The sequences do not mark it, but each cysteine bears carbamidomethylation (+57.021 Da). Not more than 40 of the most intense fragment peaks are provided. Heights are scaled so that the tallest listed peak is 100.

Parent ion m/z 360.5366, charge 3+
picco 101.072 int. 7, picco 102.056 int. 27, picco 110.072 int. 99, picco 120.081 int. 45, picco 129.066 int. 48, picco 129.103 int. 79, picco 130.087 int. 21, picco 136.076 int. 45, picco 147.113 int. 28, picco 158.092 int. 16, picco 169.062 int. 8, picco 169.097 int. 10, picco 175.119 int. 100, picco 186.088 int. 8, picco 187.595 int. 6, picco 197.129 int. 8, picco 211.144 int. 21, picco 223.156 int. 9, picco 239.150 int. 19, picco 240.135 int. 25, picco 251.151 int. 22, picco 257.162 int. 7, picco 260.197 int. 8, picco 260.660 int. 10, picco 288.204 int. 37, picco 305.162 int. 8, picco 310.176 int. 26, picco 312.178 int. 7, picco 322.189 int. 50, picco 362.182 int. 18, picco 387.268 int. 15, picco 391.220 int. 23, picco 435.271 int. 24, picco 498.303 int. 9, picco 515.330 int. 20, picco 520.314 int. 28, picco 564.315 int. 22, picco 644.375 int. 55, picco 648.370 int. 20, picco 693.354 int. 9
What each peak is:
immonium Q 101.07
immonium E 102.06
immonium H 110.07
a(2) 158.09
b(2)-NH3 169.06
y(1) 175.12
b(2) 186.09
y(2) 288.20
y(3) 387.27
y(6)++ 391.22
y(4)-NH3 498.30
y(4) 515.33
y(5) 644.38
Putative peptide: GQLHEQVIR [0.99]
Modifications: none
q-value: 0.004
From protein: Large ribosomal subunit protein uL16m (mrpl16, F5HIJ5)
Protein positions: 175-183
Neutral mass: 1078.588 Da

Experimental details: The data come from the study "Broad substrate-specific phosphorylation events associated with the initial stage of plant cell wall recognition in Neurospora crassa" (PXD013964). The sample was obtained from Neurospora crassa. The sample: strain: FGSC 2489; genotype: wild type; medium: Vogel's salts, pre-grown on 2% sucrose; treatment: cellobiose; dose: 0.5%; time: 2 minute. Proteins were subjected to digestion with trypsin. Instrument for these spectra: Q Exactive.